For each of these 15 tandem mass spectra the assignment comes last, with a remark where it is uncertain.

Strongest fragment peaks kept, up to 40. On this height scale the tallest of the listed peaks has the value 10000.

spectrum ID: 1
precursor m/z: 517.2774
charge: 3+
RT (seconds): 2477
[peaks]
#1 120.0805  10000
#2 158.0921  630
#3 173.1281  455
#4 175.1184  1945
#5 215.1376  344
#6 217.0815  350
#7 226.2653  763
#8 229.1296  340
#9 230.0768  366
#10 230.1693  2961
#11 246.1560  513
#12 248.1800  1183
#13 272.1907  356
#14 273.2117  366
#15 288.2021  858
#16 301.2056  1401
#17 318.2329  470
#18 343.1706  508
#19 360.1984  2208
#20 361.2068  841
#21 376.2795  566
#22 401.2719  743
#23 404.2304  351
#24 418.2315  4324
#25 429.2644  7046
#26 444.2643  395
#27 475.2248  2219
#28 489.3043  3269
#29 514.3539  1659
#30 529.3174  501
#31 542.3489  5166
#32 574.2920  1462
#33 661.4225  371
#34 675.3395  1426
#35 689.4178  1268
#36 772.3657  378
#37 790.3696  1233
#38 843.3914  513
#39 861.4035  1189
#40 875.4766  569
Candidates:
* (+229.16)-AQIFAN(+0.98)TVDNAR (confidence 99%)
Formula: C64[13C]4H109N18[15N]O22
Theoretical neutral mass: 1548.8099 Da
Precursor mass error: +0.3 ppm
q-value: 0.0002
Taxon: Homo sapiens
Matched peaks:
| m/z | ion |
|---|---|
| 120.08 | imm F |
| 429.26 | b2 |
| 542.35 | b3 |
| 230.17 | intact tag |
| 475.22 | y4 |
| 360.20 | y3 |
| 175.12 | y1 |
| 514.35 | a3 |
| 574.29 | y5 |
| 675.34 | y6 |
| 301.21 | b1 |
| 689.42 | b4 |
| 790.37 | y7 |
| 861.40 | y8 |
| 401.27 | a2 |
| 158.09 | y1-NH3 |
| 875.48 | b6 |
| 246.16 | y2 |
| 843.39 | y8-H2O |
| 343.17 | y3-NH3 |
| 661.42 | a4 |
| 273.21 | a1 |
| 230.08 | internal-DN |
| 217.08 | internal-N(+0.98)T |
| 229.13 | y2-NH3 |

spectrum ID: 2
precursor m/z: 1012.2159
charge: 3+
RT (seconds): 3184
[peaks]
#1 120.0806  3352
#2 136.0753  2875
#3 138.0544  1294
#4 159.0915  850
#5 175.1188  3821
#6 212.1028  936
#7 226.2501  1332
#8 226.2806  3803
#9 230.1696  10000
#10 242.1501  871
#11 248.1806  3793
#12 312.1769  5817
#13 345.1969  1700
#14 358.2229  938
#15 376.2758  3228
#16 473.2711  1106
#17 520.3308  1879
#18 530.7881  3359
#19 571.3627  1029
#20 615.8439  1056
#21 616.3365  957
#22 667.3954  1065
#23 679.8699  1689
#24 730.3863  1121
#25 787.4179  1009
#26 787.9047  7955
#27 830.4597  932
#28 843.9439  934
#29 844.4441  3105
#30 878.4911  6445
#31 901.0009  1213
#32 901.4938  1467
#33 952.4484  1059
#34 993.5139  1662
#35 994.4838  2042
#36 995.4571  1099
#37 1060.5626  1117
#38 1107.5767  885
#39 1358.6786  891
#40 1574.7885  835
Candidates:
* (+229.16)-N(+0.98)QK(+229.16)DDVAQTDLLQIDPNFGSK(+229.16) (confidence 99%)
Formula: C124[13C]12H219N30[15N]3O44
Theoretical neutral mass: 3033.6227 Da
Precursor mass error: +1.0 ppm
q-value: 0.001
Taxon: Homo sapiens
Matched peaks:
| m/z | ion |
|---|---|
| 230.17 | intact tag |
| 787.90 | b10++ |
| 878.49 | y6 |
| 530.79 | b5++ |
| 120.08 | imm F |
| 376.28 | y1 |
| 844.44 | b11++ |
| 520.33 | y3 |
| 345.20 | b1 |
| 679.87 | b8++ |
| 993.51 | y7 |
| 901.00 | b12++ |
| 730.39 | b9++ |
| 1060.56 | b5 |
| 473.27 | b4++ |
| 667.40 | y4 |
| 615.84 | b7++ |
| 212.10 | internal-PN |
| 242.15 | internal-LQ |
| 1574.79 | b10 |

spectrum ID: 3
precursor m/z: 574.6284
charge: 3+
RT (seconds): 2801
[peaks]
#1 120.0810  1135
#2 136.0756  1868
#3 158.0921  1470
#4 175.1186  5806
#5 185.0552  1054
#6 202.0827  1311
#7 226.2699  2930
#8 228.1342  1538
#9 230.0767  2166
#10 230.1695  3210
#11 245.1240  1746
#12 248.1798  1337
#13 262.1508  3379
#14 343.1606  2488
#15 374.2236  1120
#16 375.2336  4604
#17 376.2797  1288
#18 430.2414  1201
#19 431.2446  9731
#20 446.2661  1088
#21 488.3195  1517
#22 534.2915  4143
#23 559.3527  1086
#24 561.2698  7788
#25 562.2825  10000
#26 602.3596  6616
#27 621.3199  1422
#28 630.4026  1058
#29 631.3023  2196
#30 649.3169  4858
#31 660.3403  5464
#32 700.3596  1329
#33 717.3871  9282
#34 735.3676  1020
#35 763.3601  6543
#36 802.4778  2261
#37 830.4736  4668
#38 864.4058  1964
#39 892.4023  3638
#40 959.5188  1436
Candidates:
* (+229.16)-SGGMSNELN(+0.98)NIISR (confidence 95%)
Formula: C67[13C]4H121N20[15N]O26S
Theoretical neutral mass: 1720.8617 Da
Precursor mass error: +1.0 ppm
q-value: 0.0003
Taxon: Homo sapiens
Matched peaks:
| m/z | ion |
|---|---|
| 562.28 | b4 |
| 431.24 | b3 |
| 717.39 | y6 |
| 602.36 | y5 |
| 763.36 | b6 |
| 175.12 | y1 |
| 649.32 | b5 |
| 830.47 | y7 |
| 375.23 | y3 |
| 534.29 | a4 |
| 892.40 | b7 |
| 262.15 | y2 |
| 230.17 | intact tag |
| 343.16 | internal-LN(+0.98)N |
| 631.30 | b5-H2O |
| 230.08 | internal-N(+0.98)N |
| 864.41 | a7 |
| 245.12 | y2-NH3 |
| 228.13 | internal-NI |
| 488.32 | y4 |
| 158.09 | y1-NH3 |
| 959.52 | y8 |
| 621.32 | a5 |
| 700.36 | y6-NH3 |
| 202.08 | internal-SN |
| 374.22 | b2 |
| 735.37 | a6 |

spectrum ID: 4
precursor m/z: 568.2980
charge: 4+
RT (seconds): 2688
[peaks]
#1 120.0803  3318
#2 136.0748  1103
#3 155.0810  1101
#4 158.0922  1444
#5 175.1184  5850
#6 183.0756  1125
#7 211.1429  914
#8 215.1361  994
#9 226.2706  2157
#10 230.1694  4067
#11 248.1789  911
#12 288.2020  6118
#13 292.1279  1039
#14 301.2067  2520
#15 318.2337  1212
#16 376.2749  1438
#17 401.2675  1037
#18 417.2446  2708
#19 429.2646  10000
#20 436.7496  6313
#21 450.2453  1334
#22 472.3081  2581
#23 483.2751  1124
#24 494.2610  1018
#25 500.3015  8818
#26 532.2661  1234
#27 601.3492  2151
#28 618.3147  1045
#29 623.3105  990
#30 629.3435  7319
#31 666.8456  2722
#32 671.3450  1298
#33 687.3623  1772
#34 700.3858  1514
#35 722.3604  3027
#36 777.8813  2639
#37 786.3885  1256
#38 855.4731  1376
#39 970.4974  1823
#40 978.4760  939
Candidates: unidentified

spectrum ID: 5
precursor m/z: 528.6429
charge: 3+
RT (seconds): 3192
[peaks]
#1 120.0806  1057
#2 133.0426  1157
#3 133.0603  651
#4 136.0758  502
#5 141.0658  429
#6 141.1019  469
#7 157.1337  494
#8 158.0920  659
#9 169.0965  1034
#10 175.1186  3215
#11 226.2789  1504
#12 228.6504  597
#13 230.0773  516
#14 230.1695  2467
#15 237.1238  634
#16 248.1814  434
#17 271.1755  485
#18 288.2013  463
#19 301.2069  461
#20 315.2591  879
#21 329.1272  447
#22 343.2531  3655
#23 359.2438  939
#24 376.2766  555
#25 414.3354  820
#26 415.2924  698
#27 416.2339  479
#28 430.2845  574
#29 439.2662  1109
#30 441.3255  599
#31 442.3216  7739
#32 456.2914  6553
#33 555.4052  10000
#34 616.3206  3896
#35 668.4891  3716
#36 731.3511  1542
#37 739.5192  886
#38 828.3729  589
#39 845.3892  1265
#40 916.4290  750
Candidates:
* (+229.16)-LVILANN(+0.98)C(+57.02)PALR (confidence 99%)
Formula: C67[13C]4H123N18[15N]O19S
Theoretical neutral mass: 1582.9068 Da
Precursor mass error: +0.1 ppm
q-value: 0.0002
Taxon: Homo sapiens
Matched peaks:
| m/z | ion |
|---|---|
| 555.41 | b3 |
| 442.32 | b2 |
| 456.29 | y4 |
| 616.32 | y5 |
| 668.49 | b4 |
| 343.25 | b1 |
| 175.12 | y1 |
| 230.17 | intact tag |
| 731.35 | y6 |
| 845.39 | y7 |
| 133.04 | imm C(cam) |
| 439.27 | y4-NH3 |
| 169.10 | internal-PA |
| 359.24 | y3 |
| 739.52 | b5 |
| 315.26 | a1 |
| 916.43 | y8 |
| 158.09 | y1-NH3 |
| 228.65 | y4++ |
| 828.37 | y7-NH3 |
| 230.08 | internal-NN(+0.98) |
| 271.18 | y2-NH3 |
| 141.10 | internal-PA-CO |
| 288.20 | y2 |
| 329.13 | internal-C(+57.02)PA |

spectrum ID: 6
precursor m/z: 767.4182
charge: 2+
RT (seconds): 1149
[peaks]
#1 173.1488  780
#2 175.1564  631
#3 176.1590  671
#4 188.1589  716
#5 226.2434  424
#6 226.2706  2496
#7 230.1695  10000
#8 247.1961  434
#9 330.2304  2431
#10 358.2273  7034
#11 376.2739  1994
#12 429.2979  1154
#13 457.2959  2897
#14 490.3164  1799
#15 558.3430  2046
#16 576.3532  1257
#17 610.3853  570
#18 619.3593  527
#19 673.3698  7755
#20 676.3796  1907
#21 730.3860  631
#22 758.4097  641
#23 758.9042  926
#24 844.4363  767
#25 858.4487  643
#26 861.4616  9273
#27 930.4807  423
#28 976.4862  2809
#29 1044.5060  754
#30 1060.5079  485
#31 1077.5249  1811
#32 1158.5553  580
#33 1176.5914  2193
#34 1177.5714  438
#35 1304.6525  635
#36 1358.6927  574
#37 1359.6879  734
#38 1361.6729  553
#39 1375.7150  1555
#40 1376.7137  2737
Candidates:
* (+229.16)-QVTN(+0.98)GQGENK(+229.16) (confidence 99%)
Formula: C58[13C]8H110N16[15N]2O23
Theoretical neutral mass: 1532.8200 Da
Precursor mass error: +1.2 ppm
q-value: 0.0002
Taxon: Homo sapiens
Matched peaks:
| m/z | ion |
|---|---|
| 230.17 | intact tag |
| 861.46 | y6 |
| 673.37 | b4 |
| 358.23 | b1 |
| 457.30 | b2 |
| 976.49 | y7 |
| 330.23 | a1 |
| 1176.59 | y9 |
| 558.34 | b3 |
| 376.27 | y1 |
| 676.38 | y4 |
| 1077.52 | y8 |
| 490.32 | y2 |
| 429.30 | a2 |
| 758.90 | prec-NH3++ |
| 844.44 | y6-NH3 |
| 1044.51 | b8 |
| 858.45 | b6 |
| 758.41 | prec-H2O++ |
| 730.39 | b5 |
| 1158.56 | b9 |
| 619.36 | y3 |
| 1060.51 | y8-NH3 |

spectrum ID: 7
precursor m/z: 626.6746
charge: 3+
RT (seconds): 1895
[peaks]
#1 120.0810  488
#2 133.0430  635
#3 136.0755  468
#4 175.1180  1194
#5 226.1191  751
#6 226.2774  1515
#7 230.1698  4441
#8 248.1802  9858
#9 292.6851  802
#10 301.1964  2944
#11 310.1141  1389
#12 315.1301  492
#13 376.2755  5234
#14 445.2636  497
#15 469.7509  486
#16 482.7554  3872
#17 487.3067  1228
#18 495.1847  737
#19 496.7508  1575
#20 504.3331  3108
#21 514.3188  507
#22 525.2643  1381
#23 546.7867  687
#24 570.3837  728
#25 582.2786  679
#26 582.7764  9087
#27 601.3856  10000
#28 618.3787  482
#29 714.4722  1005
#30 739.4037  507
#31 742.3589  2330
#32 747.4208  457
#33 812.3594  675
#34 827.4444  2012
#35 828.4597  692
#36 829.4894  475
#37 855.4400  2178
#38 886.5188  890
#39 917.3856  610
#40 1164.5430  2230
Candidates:
* (+229.16)-Q(-17.03)DAQSLHGDIPQK(+229.16) (confidence 35%)
* (+229.16)-QDAQ(-17.03)SLHGDIPQK(+229.16) (confidence 35%)
* something else (confidence 30%)
Matched peaks (first sequence):
| m/z | ion |
|---|---|
| 601.39 | y3 |
| 582.78 | b9++ |
| 376.28 | y1 |
| 230.17 | intact tag |
| 504.33 | y2 |
| 301.20 | y3++ |
| 742.36 | b5 |
| 1164.54 | b9 |
| 855.44 | b6 |
| 827.44 | a6 |
| 496.75 | b7++ |
| 310.11 | internal-HGD |
| 525.26 | b8++ |
| 487.31 | y2-NH3 |
| 714.47 | y4 |
| 886.52 | y6 |
| 292.69 | y3-NH3++ |
| 226.12 | internal-PQ |
| 315.13 | internal-DAQ |
| 829.49 | y5 |

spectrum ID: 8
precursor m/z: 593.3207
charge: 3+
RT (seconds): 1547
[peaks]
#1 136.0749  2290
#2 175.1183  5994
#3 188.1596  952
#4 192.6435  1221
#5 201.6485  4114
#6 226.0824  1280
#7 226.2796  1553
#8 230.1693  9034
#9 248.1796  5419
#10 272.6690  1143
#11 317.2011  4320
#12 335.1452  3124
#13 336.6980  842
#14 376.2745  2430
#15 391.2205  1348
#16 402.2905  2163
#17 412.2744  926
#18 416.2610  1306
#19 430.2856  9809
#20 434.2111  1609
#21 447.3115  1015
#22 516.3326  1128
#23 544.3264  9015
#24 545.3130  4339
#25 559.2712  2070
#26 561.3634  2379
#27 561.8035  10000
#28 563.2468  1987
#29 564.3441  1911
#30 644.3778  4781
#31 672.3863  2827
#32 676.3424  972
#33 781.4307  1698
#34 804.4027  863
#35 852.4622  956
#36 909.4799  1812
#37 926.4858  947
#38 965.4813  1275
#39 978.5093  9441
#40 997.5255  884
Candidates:
* (+229.16)-SINQQS(-18.01)GAHVELQR (confidence 90%)
Formula: C72[13C]4H125N24[15N]O24
Theoretical neutral mass: 1776.9434 Da
Precursor mass error: -1.7 ppm
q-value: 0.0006
Taxon: Homo sapiens
Matched peaks:
| m/z | ion |
|---|---|
| 430.29 | b2 |
| 978.51 | y9 |
| 230.17 | intact tag |
| 544.33 | b3 |
| 175.12 | y1 |
| 644.38 | y5 |
| 317.20 | b1 |
| 335.15 | internal-S(-18.01)GAH |
| 672.39 | b4 |
| 402.29 | a2 |
| 909.48 | y8 |
| 781.43 | y6 |
| 391.22 | y6++ |
| 416.26 | y3 |
| 516.33 | a3 |
| 852.46 | y7 |
| 926.49 | b7 |
| 412.27 | b2-H2O |
| 997.53 | b8 |

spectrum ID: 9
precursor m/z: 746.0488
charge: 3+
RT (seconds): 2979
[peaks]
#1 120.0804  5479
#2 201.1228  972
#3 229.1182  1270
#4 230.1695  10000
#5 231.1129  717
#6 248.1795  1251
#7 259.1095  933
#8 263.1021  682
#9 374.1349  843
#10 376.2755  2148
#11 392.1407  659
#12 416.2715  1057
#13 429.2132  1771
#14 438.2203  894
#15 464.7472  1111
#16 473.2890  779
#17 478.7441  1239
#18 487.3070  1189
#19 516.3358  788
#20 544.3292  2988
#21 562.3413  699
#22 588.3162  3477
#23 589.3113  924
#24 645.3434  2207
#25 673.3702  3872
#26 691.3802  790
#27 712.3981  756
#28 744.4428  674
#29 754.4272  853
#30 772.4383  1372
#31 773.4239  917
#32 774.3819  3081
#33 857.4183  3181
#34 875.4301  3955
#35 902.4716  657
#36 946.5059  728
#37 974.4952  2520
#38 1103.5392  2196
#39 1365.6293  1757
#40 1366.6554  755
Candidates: not identified

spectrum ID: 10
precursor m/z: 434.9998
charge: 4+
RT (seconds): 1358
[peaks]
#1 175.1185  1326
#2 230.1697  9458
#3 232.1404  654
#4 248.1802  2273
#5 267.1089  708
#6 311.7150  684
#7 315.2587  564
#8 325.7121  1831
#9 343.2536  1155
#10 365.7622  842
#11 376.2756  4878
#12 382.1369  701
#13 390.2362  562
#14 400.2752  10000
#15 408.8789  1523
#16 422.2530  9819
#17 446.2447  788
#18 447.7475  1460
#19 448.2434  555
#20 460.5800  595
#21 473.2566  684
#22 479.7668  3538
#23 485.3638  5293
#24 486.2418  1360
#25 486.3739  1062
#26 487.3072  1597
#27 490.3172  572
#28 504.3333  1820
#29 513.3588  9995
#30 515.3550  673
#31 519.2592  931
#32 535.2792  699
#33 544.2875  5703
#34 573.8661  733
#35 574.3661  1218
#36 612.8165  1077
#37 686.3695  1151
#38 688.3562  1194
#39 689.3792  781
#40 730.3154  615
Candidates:
* (+229.16)-LGIHEDS(-18.01)QNRK(+229.16) (confidence 85%)
* something else (confidence 15%)
Formula: C69[13C]8H127N21[15N]2O22
Theoretical neutral mass: 1735.9735 Da
Precursor mass error: -2.0 ppm
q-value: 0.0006
Taxon: Homo sapiens
Matched peaks:
| m/z | ion |
|---|---|
| 400.28 | b2 |
| 513.36 | b3 |
| 422.25 | y5++ |
| 230.17 | intact tag |
| 544.29 | y7++ |
| 485.36 | a3 |
| 376.28 | y1 |
| 479.77 | y6++ |
| 325.71 | b4++ |
| 408.88 | y8+++ |
| 447.75 | b6++ |
| 343.25 | b1 |
| 612.82 | y8++ |
| 267.11 | internal-HE |
| 382.14 | internal-HED |
| 535.28 | y7-H2O++ |
| 473.26 | b7-H2O++ |
| 515.36 | y2-NH3 |
| 315.26 | a1 |
| 390.24 | b5++ |

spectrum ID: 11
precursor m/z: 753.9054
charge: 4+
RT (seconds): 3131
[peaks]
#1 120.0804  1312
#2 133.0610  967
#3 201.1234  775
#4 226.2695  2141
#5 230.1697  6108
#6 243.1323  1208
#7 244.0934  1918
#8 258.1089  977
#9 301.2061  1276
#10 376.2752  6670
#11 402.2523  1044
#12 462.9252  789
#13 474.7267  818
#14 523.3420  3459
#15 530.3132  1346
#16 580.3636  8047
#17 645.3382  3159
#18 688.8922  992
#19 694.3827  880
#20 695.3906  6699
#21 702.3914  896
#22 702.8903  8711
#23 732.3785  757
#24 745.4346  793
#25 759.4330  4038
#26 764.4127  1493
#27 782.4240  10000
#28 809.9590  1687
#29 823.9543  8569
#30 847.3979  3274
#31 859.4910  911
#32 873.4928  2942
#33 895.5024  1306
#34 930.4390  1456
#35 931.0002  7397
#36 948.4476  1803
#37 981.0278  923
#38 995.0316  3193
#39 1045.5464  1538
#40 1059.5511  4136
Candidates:
* (+229.16)-ATQDSDTVK(+229.16)LEVDQELSN(+0.98)GFK(+229.16) (confidence 99%)
Formula: C122[13C]12H217N28[15N]3O46
Theoretical neutral mass: 3011.5908 Da
Precursor mass error: +0.6 ppm
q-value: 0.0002
Taxon: Homo sapiens
Matched peaks:
| m/z | ion |
|---|---|
| 782.42 | y5 |
| 702.89 | b9++ |
| 823.95 | b11++ |
| 580.36 | y3 |
| 931.00 | b13++ |
| 695.39 | y4 |
| 376.28 | y1 |
| 230.17 | intact tag |
| 1059.55 | b15++ |
| 759.43 | b10++ |
| 523.34 | y2 |
| 847.40 | b6 |
| 995.03 | b14++ |
| 645.34 | b4 |
| 873.49 | b12++ |
| 244.09 | internal-QD |
| 948.45 | b7 |
| 764.41 | y5-H2O |
| 930.44 | b7-H2O |
| 530.31 | b3 |
| 120.08 | imm F |
| 895.50 | y6 |
| 301.21 | b1 |
| 243.13 | internal-LE |
| 402.25 | b2 |
| 258.11 | internal-QE |
| 694.38 | b9-NH3++ |
| 201.12 | internal-TV |
| 732.38 | b5 |

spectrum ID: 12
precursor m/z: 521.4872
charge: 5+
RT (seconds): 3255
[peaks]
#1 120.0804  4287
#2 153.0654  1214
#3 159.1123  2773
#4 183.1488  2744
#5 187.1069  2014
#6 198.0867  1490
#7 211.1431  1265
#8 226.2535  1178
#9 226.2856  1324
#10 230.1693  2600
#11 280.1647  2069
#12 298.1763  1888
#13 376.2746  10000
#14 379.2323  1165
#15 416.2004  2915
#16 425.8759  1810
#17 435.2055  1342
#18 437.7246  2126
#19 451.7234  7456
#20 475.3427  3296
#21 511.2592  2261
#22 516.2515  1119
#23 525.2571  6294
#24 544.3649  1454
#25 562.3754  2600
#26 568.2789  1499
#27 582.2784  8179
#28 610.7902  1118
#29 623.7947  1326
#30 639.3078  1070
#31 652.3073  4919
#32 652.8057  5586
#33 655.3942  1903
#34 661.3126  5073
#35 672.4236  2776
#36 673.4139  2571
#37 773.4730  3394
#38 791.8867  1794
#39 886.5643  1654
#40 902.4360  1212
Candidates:
* (+229.16)-REEEEFNTGPLSVLTQS(-18.01)VK(+229.16) (confidence 70%)
* (+229.16)-REEEEFNTGPLSVLT(-18.01)QSVK(+229.16) (confidence 15%)
* something else (confidence 15%)
Taxon: Homo sapiens
Matched peaks (first sequence):
| m/z | ion |
|---|---|
| 376.27 | y1 |
| 582.28 | b7++ |
| 451.72 | b5++ |
| 525.26 | b6++ |
| 652.81 | b9-NH3++ |
| 661.31 | b9++ |
| 652.31 | b9-H2O++ |
| 120.08 | imm F |
| 773.47 | y5 |
| 475.34 | y2 |
| 672.42 | y4 |
| 159.11 | internal-SV-CO |
| 183.15 | internal-PL-CO |
| 230.17 | intact tag |
| 280.16 | internal-PLS-H2O |
| 187.11 | internal-SV |
| 655.39 | y4-NH3 |
| 298.18 | internal-PLS |
| 198.09 | internal-QS(-18.01) |
| 544.36 | y3 |
| 623.79 | b8-H2O++ |
| 211.14 | internal-PL |
| 902.44 | b5 |
| 516.25 | b6-H2O++ |

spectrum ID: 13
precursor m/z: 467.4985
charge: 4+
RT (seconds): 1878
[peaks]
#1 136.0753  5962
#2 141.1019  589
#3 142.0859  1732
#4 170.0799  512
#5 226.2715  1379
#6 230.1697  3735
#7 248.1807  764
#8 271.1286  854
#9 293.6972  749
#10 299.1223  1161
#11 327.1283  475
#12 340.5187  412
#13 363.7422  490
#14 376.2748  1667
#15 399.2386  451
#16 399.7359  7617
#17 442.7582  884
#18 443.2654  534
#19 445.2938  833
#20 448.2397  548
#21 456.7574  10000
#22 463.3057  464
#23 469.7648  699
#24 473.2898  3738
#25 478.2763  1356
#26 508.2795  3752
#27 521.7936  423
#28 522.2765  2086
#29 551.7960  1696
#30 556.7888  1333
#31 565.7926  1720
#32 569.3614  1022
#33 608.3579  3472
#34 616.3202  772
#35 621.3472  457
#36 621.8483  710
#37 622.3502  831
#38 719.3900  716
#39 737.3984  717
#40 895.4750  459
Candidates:
* (+229.16)-SIRPDNMSEYS(-18.01)K(+229.16) (confidence 70%)
* (+229.16)-SIRPDNMSE(-18.01)YSK(+229.16) (confidence 10%)
* something else (confidence 20%)
Matched peaks (first sequence):
| m/z | ion |
|---|---|
| 456.76 | b6++ |
| 399.74 | b5++ |
| 136.08 | imm Y |
| 230.17 | intact tag |
| 608.36 | y3 |
| 522.28 | b7++ |
| 565.79 | b8++ |
| 376.27 | y1 |
| 556.79 | b8-H2O++ |
| 569.36 | b3-NH3 |
| 445.29 | y2 |
| 293.70 | b3++ |
| 737.40 | y4 |
| 719.39 | y4-H2O |
| 448.24 | b6-NH3++ |
| 327.13 | internal-PDN |
| 895.48 | b6-NH3 |

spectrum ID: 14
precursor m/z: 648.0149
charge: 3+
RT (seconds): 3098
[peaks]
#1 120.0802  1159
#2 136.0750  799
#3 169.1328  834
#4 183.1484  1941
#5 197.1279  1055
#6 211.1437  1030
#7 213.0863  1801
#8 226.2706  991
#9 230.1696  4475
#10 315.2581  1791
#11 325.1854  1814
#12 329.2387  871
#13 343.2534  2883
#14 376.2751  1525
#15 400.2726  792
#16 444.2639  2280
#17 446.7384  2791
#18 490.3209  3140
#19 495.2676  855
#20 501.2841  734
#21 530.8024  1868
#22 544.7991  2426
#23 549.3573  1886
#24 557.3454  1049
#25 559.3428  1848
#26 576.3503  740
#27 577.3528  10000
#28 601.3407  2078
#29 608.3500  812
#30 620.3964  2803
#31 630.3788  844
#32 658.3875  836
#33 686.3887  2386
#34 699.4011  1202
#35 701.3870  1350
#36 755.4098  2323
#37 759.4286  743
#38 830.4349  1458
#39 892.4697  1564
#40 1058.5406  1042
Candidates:
* (+229.16)-VDIETPN(+0.98)LEGTLTGPR (confidence 85%)
* something else (confidence 15%)
Formula: C81[13C]4H141N20[15N]O30
Theoretical neutral mass: 1941.0258 Da
Precursor mass error: -1.5 ppm
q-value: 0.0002
Taxon: Homo sapiens
Matched peaks:
| m/z | ion |
|---|---|
| 230.17 | intact tag |
| 686.39 | b4 |
| 444.26 | b2 |
| 830.43 | y8 |
| 701.39 | y7 |
| 557.35 | b3 |
| 1058.54 | y10 |
| 329.24 | b1 |

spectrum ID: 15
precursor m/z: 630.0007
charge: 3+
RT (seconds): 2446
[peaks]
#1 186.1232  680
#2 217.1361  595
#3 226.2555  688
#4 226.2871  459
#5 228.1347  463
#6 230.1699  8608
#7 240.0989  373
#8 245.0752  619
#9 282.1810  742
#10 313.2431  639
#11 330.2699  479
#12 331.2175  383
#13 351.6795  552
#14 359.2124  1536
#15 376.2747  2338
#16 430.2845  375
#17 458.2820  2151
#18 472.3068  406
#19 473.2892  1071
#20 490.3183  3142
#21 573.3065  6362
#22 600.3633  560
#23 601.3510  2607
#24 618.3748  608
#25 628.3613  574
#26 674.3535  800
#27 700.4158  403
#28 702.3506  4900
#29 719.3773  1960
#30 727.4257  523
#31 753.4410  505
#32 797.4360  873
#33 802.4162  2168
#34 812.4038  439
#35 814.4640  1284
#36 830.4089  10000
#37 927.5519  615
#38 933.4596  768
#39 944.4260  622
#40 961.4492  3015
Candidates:
* (+229.16)-EVDEQMLN(-17.03)VQNK(+229.16) (confidence 65%)
* something else (confidence 35%)
Matched peaks:
| m/z | ion |
|---|---|
| 830.41 | b5 |
| 230.17 | intact tag |
| 573.31 | b3 |
| 702.35 | b4 |
| 490.32 | y2 |
| 961.45 | b6 |
| 601.35 | y3-NH3 |
| 376.27 | y1 |
| 802.42 | a5 |
| 458.28 | b2 |
| 359.21 | b1 |
| 814.46 | y5 |
| 473.29 | y2-NH3 |
| 797.44 | y5-NH3 |
| 674.35 | a4 |
| 933.46 | a6 |
| 944.43 | b6-NH3 |
| 245.08 | internal-DE |
| 927.55 | y6 |
| 618.37 | y3 |
| 600.36 | y3-H2O |
| 228.13 | internal-VQ |
| 812.40 | b5-H2O |
| 472.31 | y2-H2O |
| 700.42 | y4-NH3 |
| 331.22 | a1 |
| 430.28 | a2 |

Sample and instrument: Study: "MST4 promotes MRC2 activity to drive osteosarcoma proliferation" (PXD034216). The sample material stems from Homo sapiens. Recorded for this sample: strain: SaOS-2; material: osteosarcoma cells; tmt mix: MST4 overexpression and empty vector control, three replicates each. Peptides were generated by digestion with trypsin. Instrument: Orbitrap Fusion (fragmentation by HCD).